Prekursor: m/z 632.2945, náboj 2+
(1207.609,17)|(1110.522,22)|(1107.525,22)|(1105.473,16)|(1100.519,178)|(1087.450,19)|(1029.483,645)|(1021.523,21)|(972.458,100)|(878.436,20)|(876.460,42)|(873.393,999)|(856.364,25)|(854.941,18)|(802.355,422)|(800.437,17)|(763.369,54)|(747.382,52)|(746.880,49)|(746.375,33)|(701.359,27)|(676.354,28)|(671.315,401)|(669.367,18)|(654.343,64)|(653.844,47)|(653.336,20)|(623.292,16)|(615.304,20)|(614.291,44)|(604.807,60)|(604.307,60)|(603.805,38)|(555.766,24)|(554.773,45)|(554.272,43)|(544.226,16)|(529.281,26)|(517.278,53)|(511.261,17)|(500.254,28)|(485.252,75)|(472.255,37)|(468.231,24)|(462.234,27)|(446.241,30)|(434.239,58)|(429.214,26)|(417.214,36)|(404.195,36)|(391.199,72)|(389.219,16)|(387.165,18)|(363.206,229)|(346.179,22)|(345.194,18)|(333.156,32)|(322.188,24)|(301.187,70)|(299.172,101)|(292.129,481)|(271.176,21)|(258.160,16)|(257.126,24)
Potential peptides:
1. YAGVAMGEYFR [almost certain]
Modified residues: none
Monoisotopic mass: 1262.5754 Da
Error: -0.7 ppm
Share of listed intensity explained: 73%
Backbone bonds with an ion: 9 of 10
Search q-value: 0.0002
Protein's organism: Myxococcus xanthus
Observed mass: 1262.574 Da
Peptide ends: one end was not made by the enzyme
Interpreted peaks: y2 at 322.188, y3 at 485.252, y4 at 614.291, y5 at 671.315, y6 at 802.355, y7 at 873.393, y8 at 972.458, y9 at 1029.483, y10 at 1100.519, b3 at 292.129, b4 at 391.199, b5 at 462.234, y7-NH3 at 856.364, a4 at 363.206, a5 at 434.239, precursor-H2O^2 at 623.292, internal-AGVA at 299.172

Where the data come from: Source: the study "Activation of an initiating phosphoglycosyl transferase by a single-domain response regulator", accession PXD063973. The material is from Myxococcus xanthus DK 1622. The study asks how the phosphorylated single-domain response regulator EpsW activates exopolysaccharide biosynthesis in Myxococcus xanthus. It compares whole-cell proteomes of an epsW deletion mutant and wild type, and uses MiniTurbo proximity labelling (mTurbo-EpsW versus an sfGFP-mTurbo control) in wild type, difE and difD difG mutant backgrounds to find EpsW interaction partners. Experimental condition: strain: DK1622 background; material: cells. Digestion of the proteins employed trypsin. How were the spectra acquired? On Orbitrap Exploris 480, using HCD.